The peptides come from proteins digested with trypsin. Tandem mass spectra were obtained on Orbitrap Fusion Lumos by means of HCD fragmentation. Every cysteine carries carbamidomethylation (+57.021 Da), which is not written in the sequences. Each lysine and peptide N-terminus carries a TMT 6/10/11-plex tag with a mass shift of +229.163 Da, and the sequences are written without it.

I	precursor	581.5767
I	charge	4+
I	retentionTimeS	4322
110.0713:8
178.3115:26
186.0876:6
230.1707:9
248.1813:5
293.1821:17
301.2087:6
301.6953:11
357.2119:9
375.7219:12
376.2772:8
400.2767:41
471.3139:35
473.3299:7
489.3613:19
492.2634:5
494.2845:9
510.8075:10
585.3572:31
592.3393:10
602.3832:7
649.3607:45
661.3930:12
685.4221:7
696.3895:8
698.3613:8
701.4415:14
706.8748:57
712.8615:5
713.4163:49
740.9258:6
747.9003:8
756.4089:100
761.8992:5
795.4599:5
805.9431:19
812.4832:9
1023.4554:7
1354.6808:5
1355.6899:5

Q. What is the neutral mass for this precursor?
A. Using (m/z − 1.00728) × 4, the mass is 2322.278 Da.

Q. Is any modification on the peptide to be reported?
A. Negative.

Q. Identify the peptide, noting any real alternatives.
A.
  AVANQVVDNYYRPDLK (confidence 99%)

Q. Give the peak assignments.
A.
ion	m/z
internal AN	186.0876
whole tag	230.1707
b1	301.2087
y1	376.2772
b2	400.2767
b3	471.3139
y2	489.3613
y6++	510.8075
b4	585.3572
y7++	592.3393
y8++	649.3607
a5	685.4221
b5-NH3	696.3895
y9-NH3++	698.3613
y4	701.4415
y9++	706.8748
b5	713.4163
y10-NH3++	747.9003
y10++	756.4089
b6-NH3	795.4599
y11++	805.9431
b6	812.4832

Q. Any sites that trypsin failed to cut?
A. Zero.